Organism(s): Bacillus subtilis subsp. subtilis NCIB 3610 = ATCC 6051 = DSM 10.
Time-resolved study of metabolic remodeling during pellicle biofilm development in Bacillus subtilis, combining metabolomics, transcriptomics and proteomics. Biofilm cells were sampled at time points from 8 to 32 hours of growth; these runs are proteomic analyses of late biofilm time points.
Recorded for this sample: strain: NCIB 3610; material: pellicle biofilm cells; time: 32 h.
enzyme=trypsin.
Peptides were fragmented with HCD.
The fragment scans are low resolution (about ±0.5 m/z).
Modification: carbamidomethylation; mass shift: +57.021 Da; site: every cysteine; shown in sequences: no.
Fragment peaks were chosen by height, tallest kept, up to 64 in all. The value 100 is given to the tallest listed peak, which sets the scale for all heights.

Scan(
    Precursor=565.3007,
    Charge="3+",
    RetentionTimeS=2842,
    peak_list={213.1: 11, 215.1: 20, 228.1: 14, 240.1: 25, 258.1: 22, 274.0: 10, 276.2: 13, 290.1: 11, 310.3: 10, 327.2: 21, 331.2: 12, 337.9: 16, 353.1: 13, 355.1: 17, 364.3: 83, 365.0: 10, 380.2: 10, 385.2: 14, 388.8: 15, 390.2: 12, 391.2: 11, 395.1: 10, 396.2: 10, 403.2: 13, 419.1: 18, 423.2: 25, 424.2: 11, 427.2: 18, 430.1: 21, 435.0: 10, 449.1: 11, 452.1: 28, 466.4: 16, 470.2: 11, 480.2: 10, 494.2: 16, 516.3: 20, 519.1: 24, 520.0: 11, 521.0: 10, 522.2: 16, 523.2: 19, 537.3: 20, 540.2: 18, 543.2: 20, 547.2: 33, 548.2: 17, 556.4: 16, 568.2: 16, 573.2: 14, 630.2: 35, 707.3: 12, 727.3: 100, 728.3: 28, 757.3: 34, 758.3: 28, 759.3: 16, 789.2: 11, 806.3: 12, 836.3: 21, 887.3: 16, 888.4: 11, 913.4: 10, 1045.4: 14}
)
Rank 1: QAINIPAAGMPGGMPIR (confidence 0.99)
Theoretical neutral mass: 1692.8804 Da | Explained intensity: 34% | Bond coverage: 10 of 16 | Protein: Uncharacterized protein YdjI (ydjI, O34789) | Protein's organism: Bacillus subtilis | Observed mass: 1692.880 Da
Peak annotations: 364.3 = y(7)(2+), 385.2 = y(3), 390.2 = b(8)(2+), 427.2 = b(4), 494.2 = y(10)(2+), 516.3 = y(4), 522.2 = b(5)-H2O, 523.2 = b(5)-NH3, 540.2 = b(5), 573.2 = y(5), 630.2 = y(6), 727.3 = y(7), 728.3 = y(7)+i, 836.3 = b(9)